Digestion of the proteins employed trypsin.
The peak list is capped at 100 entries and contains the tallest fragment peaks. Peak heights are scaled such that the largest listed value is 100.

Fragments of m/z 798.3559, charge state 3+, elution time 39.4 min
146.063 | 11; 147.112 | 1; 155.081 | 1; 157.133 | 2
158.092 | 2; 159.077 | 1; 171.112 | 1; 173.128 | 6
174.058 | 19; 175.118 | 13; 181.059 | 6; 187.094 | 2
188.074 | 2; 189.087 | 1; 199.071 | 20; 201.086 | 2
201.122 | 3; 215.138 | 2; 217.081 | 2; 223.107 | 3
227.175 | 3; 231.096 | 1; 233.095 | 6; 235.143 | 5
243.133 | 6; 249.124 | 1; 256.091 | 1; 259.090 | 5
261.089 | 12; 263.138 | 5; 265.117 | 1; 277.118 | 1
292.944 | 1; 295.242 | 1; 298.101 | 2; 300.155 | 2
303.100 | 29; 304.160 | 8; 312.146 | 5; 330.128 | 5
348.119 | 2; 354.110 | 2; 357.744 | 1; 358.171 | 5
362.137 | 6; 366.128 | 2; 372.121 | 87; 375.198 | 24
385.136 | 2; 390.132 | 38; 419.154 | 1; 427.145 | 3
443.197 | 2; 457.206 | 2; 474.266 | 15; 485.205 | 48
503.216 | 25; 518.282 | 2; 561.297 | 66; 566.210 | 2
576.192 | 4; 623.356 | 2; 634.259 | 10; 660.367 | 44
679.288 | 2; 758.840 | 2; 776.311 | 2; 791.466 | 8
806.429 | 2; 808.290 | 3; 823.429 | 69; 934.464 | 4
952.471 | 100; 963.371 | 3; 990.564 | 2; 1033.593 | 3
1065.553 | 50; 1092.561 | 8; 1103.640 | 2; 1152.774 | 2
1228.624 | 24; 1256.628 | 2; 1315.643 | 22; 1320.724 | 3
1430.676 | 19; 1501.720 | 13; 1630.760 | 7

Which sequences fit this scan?
(+42.01)-MESIMEEADSYIEYVSVAER - high, 99%

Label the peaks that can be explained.
175.118 [y1], 304.160 [y2], 375.198 [y3], 474.266 [y4], 561.297 [y5], 660.367 [y6], 823.429 [y7], 952.471 [y8], 1065.553 [y9], 1228.624 [y10], 1315.643 [y11], 1430.676 [y12], 1501.720 [y13], 1630.760 [y14], 174.058 [b1], 303.100 [b2], 390.132 [b3], 503.216 [b4], 634.259 [b5], 963.371 [b8], 158.092 [y1-NH3], 358.171 [y3-NH3], 934.464 [y8-H2O], 372.121 [b3-H2O], 485.205 [b4-H2O], 146.063 [a1], 362.137 [a3], 171.112 [int. VA], 173.128 [int. SI-CO], 189.087 [int. ES-CO], 199.071 [int. ES-H2O], 201.086 [int. EA], 201.122 [int. SI], 215.138 [int. IE-CO], 217.081 [int. ES], 231.096 [int. EE-CO], 233.095 [int. ME-CO], 235.143 [int. YV-CO], 243.133 [int. IE], 259.090 [int. EE], 261.089 [int. ME], 263.138 [int. YV], 300.155 [int. VAE], 330.128 [int. EEA], 348.119 [int. DSY-H2O], 366.128 [int. DSY]

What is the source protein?
DEAD-box ATP-dependent RNA helicase 35 (RH35, Q9LU46), residues 1 to 20.